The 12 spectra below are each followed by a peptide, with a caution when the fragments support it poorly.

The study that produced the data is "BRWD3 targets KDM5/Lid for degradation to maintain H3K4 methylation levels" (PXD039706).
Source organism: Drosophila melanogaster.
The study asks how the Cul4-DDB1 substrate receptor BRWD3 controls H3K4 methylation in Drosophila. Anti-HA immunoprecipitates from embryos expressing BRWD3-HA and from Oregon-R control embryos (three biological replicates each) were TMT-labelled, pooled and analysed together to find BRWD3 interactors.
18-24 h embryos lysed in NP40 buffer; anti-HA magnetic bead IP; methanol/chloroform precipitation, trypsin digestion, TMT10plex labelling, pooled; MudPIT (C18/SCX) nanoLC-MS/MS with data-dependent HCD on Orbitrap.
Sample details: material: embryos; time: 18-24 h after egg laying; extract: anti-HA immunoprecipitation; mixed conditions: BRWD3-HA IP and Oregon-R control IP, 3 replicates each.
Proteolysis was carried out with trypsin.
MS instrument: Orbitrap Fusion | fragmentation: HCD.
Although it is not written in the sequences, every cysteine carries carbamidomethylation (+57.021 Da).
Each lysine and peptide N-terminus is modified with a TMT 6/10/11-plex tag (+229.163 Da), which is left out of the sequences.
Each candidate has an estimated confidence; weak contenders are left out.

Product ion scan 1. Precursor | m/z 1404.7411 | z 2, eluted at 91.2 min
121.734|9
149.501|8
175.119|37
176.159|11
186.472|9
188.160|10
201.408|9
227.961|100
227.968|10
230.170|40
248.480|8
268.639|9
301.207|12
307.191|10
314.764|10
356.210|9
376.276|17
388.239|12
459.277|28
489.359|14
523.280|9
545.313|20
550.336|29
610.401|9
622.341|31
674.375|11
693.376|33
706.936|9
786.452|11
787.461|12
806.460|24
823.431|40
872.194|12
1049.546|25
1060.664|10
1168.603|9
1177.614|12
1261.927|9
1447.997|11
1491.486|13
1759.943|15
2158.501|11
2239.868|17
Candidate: ASAYALQDQPVVNAVIDGTDIVYR at M+1
Posterior probability: 75%
Next best: ASAYALQDQPVVN[+0.9840]AVIDGTDIVYR (15%)
The 1 Da shift has two readings: isotope or deamidation.
Protein: Dihydrolipoyllysine-residue succinyltransferase component of 2-oxoglutarate dehydrogenase complex, mitochondrial (Dlst, Q9VGQ1)
Peak assignments (best match): 230.170: cleaved tag; 823.431: y7; 175.119: y1; 693.376: b5; 622.341: b4; 550.336: y4; 459.277: b3; 1049.546: b8; 806.460: b6; 1177.614: b9; 388.239: b2; 301.207: b1

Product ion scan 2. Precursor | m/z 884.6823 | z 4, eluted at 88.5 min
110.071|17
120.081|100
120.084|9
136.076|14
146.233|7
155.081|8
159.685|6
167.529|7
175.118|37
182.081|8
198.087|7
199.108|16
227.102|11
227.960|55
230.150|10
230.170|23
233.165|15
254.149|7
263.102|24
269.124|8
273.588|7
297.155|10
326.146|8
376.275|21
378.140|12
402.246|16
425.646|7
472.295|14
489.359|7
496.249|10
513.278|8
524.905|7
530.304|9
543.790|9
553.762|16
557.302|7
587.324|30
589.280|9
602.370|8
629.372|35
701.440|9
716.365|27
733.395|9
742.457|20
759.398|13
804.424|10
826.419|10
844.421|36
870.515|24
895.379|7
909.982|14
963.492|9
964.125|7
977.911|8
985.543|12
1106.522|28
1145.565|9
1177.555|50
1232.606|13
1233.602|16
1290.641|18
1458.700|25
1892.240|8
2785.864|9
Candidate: LEDEQFDALFLSNGPGNPESCDQIVQQVR at M+1
Posterior probability: 90%
Next best: LEDEQFDALFLSN[+0.9840]GPGNPESCDQIVQQVR (5%)
The 1 Da shift has two readings: isotope or deamidation.
Formula: C149[13C]4H237N40[15N]O53S | Calculated monoisotopic mass: 3533.6936 Da | Bonds covered: 17 of 28 | Protein: Multifunctional protein r (r, P05990)
Peak assignments (best match): 120.081: imm. F; 1177.555: b8; 175.118: y1; 844.421: b5; 629.372: y5; 587.324: b3; 1106.522: b7; 716.365: b4; 1458.700: y12; 263.102: FD internal; 870.515: y7; 230.170: cleaved tag; 742.457: y6; 1290.641: b9; 402.246: y3; 199.108: PE-CO internal; 1233.602: y10 M+1; 472.295: b2; 1232.606: y10; 985.543: y8; 227.102: PE internal; 826.419: b5-H2O; 1145.565: y9; 530.304: y4; 155.081: GP internal; 326.146: NGPG internal; 269.124: NGP internal; 513.278: y4-NH3

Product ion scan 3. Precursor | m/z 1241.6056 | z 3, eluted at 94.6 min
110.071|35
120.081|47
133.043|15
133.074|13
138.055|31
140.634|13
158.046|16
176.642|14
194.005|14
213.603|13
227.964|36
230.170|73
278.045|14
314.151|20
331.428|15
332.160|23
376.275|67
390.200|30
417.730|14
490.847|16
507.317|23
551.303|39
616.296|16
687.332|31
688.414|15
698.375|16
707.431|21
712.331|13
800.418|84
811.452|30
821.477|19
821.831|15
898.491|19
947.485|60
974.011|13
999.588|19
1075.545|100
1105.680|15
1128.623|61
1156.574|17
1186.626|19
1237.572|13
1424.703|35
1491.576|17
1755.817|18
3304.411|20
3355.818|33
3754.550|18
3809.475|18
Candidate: CPEALFQPSFLGM[+15.9949]ESCGIHETVYNSIMK at M+3
Posterior probability: 70%
Next best: CPEALFQP[+15.9949]SFLGMESCGIHETVYNSIMK at M+3 (10%); CPEALFQPSFLGMESCGIH[+15.9949]ETVYNSIMK at M+3 (5%)
The site of the modification is ambiguous.
Protein: Actin, indirect flight muscle (Act88F, P83967)
Peak assignments (best match): 1075.545: b7; 800.418: b5; 230.170: cleaved tag; 376.275: y1; 947.485: b6; 120.081: imm. F; 110.071: imm. H; 687.332: b4; 390.200: b1; 507.317: y2; 332.160: PSF internal; 707.431: y4; 314.151: PSF-H2O internal; 821.477: y5; 616.296: b3; 133.043: imm. C(cam)

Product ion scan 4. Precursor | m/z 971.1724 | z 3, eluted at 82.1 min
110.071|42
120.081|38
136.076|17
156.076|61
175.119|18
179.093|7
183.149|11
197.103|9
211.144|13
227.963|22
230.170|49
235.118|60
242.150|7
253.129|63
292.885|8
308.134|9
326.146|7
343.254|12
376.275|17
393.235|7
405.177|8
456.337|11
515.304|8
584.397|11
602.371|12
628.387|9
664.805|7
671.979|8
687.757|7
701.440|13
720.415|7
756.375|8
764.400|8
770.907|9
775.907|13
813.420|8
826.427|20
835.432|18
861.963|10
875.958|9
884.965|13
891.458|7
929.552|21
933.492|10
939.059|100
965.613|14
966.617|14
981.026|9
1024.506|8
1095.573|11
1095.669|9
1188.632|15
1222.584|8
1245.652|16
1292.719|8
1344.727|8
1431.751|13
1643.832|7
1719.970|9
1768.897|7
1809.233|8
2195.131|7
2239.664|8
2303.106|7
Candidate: TTGIVLDSGDGVSHTVPIYEGFALPH
Posterior probability: 90%
Next best: none close
Formula: C129[13C]4H204N31[15N]O41 | Calculated monoisotopic mass: 2910.4966 Da | Bonds covered: 12 of 25 | Protein: Actin, indirect flight muscle (Act88F, P83967) | Cleavage: one end was not made by the enzyme
Peak assignments: 253.129: y2; 156.076: y1; 235.118: y2-H2O; 230.170: cleaved tag; 110.071: imm. H; 120.081: imm. F; 929.552: b7; 826.427: b15-H2O 2+; 835.432: b15 2+; 136.076: imm. Y; 1245.652: b11; 1188.632: b10; 211.144: PI internal; 701.440: b5; 884.965: b16 2+; 1431.751: b13; 775.907: b14-H2O 2+; 602.371: b4; 183.149: PI-CO internal; 933.492: b17 2+; 875.958: b16-H2O 2+; 308.134: SHT-H2O internal; 981.026: b18-H2O 2+; 1344.727: b12; 405.177: EGFA internal; 326.146: SHT internal

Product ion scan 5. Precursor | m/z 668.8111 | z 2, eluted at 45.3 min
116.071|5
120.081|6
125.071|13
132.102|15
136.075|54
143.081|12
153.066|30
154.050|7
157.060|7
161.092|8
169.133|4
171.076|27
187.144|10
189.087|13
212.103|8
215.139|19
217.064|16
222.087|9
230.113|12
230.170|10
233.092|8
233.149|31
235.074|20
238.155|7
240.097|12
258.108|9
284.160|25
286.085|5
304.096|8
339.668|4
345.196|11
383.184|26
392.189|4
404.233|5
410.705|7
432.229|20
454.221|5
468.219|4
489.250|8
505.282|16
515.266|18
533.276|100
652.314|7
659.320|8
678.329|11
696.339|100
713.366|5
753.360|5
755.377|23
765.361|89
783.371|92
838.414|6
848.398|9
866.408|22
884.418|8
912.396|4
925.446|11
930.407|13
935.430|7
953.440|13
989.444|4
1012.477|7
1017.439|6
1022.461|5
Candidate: DSTYSM[+15.9949]SSTL
Posterior probability: 99%
Next best: none close
Formula: C52[13C]4H90N11[15N]O23S | Calculated monoisotopic mass: 1335.6067 Da | Bonds covered: 9 of 9 | Cleavage: one end was not made by the enzyme
Peak assignments: 533.276: b3; 696.339: b4; 783.371: b5; 765.361: b5-H2O; 136.075: imm. Y; 233.149: y2; 171.076: ST-H2O internal; 755.377: a5; 866.408: b6-CH4SO; 432.229: b2; 235.074: SM[+15.9949] internal; 215.139: y2-H2O; 515.266: b3-H2O; 505.282: a3; 217.064: SM[+15.9949]-H2O internal; 132.102: y1; 930.407: b6; 953.440: b7-CH4SO; 189.087: ST internal; 345.196: b1; 678.329: b4-H2O; 230.170: cleaved tag; 161.092: ST-CO internal; 1017.439: b7; 404.233: a2; 989.444: a7; 912.396: b6-H2O

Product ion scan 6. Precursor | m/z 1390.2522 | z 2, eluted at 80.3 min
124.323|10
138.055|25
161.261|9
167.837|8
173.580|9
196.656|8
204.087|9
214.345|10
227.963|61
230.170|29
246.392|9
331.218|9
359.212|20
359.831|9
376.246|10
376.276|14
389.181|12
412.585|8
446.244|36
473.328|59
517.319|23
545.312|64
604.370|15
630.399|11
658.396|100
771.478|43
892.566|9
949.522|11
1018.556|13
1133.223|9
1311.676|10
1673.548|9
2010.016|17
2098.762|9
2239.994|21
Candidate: ESVLIPGYALNCTIASQQMPK at M+1
Posterior probability: 90%
Next best: none close
Formula: C117[13C]8H206N28[15N]2O36S2 | Calculated monoisotopic mass: 2777.4862 Da | Bonds covered: 9 of 20 | Protein: T-complex protein 1 subunit alpha (CCT1, P12613)
Peak assignments: 658.396: b4; 545.312: b3; 473.328: y2; 771.478: b5; 446.244: b2; 230.170: cleaved tag; 517.319: a3; 359.212: b1; 604.370: y3; 376.276: y1; 1018.556: y7; 389.181: PGYA internal; 630.399: a4; 331.218: a1

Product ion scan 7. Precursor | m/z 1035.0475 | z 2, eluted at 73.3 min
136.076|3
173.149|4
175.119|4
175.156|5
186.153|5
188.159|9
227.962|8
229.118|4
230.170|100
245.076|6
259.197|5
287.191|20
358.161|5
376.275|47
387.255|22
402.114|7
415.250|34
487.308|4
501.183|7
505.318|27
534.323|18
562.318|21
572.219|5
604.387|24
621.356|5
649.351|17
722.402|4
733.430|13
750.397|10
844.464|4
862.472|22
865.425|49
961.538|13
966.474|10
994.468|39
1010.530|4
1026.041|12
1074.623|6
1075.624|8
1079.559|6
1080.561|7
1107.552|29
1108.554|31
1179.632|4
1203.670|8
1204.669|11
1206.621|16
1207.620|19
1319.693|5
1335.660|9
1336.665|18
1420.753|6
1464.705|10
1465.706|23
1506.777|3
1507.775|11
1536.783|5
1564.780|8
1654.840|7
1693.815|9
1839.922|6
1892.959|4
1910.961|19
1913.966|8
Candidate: GQFSTDELVEEVEK at M+1
Posterior probability: 99%
Next best: none close
Formula: C85[13C]8H148N18[15N]2O32 | Calculated monoisotopic mass: 2067.0778 Da | Bonds covered: 13 of 13 | Protein: Clathrin heavy chain (Chc, P29742)
Peak assignments: 230.170: cleaved tag; 865.425: b6; 376.275: y1; 994.468: b7; 415.250: b2; 1108.554: b8 M+1; 1107.552: b8; 505.318: y2; 604.387: y3; 1465.706: b11 M+1; 387.255: a2; 862.472: y5; 562.318: b3; 287.191: b1; 1207.620: b9 M+1; 534.323: a3; 1336.665: b10 M+1; 649.351: b4; 1206.621: b9; 733.430: y4; 961.538: y6; 1026.041: precursor-NH3 2+; 1204.669: y8 M+1; 1507.775: y11 M+1; 1464.705: b11; 750.397: b5; 966.474: a7; 1335.660: b10; 1203.670: y8; 1075.624: y7 M+1; 1080.561: a8 M+1; 1074.623: y7; 245.076: DE internal; 1079.559: a8; 621.356: a4; 259.197: a1; 358.161: DEL internal; 722.402: a5; 487.308: y2-H2O; 844.464: y5-H2O; 229.118: VE internal; 1506.777: y11

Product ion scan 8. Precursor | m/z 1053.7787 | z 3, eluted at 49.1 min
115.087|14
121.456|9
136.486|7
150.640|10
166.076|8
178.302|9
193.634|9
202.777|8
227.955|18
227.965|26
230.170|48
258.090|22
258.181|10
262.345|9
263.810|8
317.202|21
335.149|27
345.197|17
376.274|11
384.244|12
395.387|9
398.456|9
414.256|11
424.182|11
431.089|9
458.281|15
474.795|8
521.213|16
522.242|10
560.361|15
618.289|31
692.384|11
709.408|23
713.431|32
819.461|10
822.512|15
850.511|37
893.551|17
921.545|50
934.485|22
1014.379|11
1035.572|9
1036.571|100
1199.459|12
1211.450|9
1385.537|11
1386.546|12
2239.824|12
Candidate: SPPPPNDPCNPNPCGQNADCFAGECR at M+2
Posterior probability: 80%
Next best: SPPPPNDPCNPNPCGQ[+0.9840]NADCFAGECR at M+1 (5%)
The 1 Da shift has two readings: isotope or deamidation.
Protein: Dumpy, isoform Q (dpy, M9PB30)
Peak assignments (best match): 230.170: cleaved tag; 335.149: y2; 934.485: b7; 317.202: b1; 521.213: y4; 1199.459: y10; 414.256: b2; 1014.379: y8; 819.461: b6

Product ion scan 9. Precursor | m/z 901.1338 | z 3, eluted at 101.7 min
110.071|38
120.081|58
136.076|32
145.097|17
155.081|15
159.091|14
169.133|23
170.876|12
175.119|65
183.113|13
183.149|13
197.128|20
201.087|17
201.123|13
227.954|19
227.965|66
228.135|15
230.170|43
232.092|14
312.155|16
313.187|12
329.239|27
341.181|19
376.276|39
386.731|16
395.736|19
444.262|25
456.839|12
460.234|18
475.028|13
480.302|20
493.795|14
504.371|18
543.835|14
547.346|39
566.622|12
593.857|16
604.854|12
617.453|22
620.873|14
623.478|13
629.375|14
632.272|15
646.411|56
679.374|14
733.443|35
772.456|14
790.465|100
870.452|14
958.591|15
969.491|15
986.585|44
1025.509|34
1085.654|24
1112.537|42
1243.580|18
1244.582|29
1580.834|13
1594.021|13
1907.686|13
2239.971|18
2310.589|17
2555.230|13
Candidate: VFAVSGPVVTAEAMSGSAMYELVR at M+1
Posterior probability: 99%
Next best: none close
Formula: C117[13C]4H195N28[15N]O36S2 | Calculated monoisotopic mass: 2699.3865 Da | Bonds covered: 12 of 23 | Protein: V-type proton ATPase catalytic subunit A isoform 2 (Vha68-2, Q27331)
Peak assignments: 790.465: b6; 175.119: y1; 120.081: imm. F; 646.411: b4; 986.585: b8; 230.170: cleaved tag; 1112.537: y10; 547.346: b3; 733.443: b5; 1025.509: y9; 136.076: imm. Y; 1244.582: y11 M+1; 329.239: b1; 1085.654: b9; 169.133: PV-CO internal; 197.128: PV internal; 341.181: VSGP internal; 1243.580: y11; 201.087: AE internal; 155.081: GP internal; 958.591: a8; 772.456: b6-H2O; 679.374: y5; 232.092: SGS internal; 201.123: VT internal; 183.113: VT-H2O internal

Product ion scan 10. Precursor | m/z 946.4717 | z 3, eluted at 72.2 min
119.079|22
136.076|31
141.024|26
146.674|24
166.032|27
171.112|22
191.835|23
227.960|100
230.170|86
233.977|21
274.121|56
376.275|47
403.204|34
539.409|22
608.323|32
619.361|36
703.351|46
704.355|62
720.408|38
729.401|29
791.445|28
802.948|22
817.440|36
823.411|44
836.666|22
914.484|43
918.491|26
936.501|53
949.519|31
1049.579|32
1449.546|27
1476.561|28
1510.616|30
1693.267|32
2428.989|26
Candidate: SAGYNTLLICGTDEYGTATENK at M+1
Posterior probability: 90%
Next best: none close
Formula: C116[13C]8H196N28[15N]2O43S | Calculated monoisotopic mass: 2835.4002 Da | Bonds covered: 9 of 21 | Protein: Methionine--tRNA ligase, cytoplasmic (MetRS, A1ZBE9)
Peak assignments: 230.170: cleaved tag; 704.355: b5-H2O; 936.501: b7; 376.275: y1; 823.411: b6; 720.408: y4; 619.361: y3; 1049.579: b8; 608.323: b4; 949.519: y7; 136.076: imm. Y; 791.445: y5; 918.491: b7-H2O

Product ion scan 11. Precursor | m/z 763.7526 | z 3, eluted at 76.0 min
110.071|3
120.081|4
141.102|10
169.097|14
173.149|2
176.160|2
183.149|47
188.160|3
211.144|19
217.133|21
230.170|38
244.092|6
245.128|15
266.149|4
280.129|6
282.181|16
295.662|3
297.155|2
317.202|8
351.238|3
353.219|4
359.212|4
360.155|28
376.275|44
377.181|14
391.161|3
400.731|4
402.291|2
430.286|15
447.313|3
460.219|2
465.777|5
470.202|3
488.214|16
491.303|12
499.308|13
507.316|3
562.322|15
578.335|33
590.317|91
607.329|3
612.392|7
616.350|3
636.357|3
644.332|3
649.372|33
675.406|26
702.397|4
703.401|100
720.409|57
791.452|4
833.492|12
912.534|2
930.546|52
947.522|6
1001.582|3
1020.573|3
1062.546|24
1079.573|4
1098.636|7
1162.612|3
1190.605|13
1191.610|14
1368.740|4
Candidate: SLCIPFDQPAPIAASDK at M+1
Posterior probability: 99%
Next best: none close
Formula: C97[13C]8H168N22[15N]2O30S | Calculated monoisotopic mass: 2287.2288 Da | Bonds covered: 15 of 16
Peak assignments: 703.401: b4; 590.317: b3; 720.409: y5; 930.546: y7; 183.149: IP-CO internal; 376.275: y1; 230.170: cleaved tag; 649.372: y4; 578.335: y3; 360.155: PFD internal; 675.406: a4; 1062.546: b7; 217.133: PF-CO internal; 211.144: IP internal; 488.214: PFDQ internal; 282.181: API internal; 430.286: b2; 562.322: a3; 245.128: PF internal; 169.097: PA internal; 1191.610: b8 M+1; 1190.605: b8; 833.492: y6; 491.303: y2; 141.102: PA-CO internal; 317.202: b1; 1098.636: y9; 244.092: DQ internal; 947.522: b6; 465.777: y7 2+; 266.149: PAP internal; 702.397: y5-H2O; 353.219: APIA internal; 120.081: imm. F; 391.161: FDQ internal; 1162.612: a8; 1001.582: y8; 297.155: QPA internal; 912.534: y7-H2O; 402.291: a2

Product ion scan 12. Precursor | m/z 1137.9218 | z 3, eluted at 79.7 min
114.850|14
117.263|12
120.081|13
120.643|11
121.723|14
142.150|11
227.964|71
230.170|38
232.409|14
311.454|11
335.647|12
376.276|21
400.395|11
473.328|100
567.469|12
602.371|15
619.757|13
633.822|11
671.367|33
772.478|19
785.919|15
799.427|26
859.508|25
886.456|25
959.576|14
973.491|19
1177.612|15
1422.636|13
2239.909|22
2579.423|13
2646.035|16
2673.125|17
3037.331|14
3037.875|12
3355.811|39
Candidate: GGAGAGAGASSGSGSIADFTASQSSAIVSGLEPK at M+1
Posterior probability: 90%
Next best: none close
Formula: C138[13C]8H238N38[15N]2O53 | Calculated monoisotopic mass: 3409.7367 Da | Bonds covered: 9 of 33
Peak assignments: 473.328: y2; 230.170: cleaved tag; 671.367: b7; 799.427: b9; 859.508: y6; 886.456: b10; 376.276: y1; 973.491: b11; 772.478: y5; 602.371: y3; 120.081: imm. F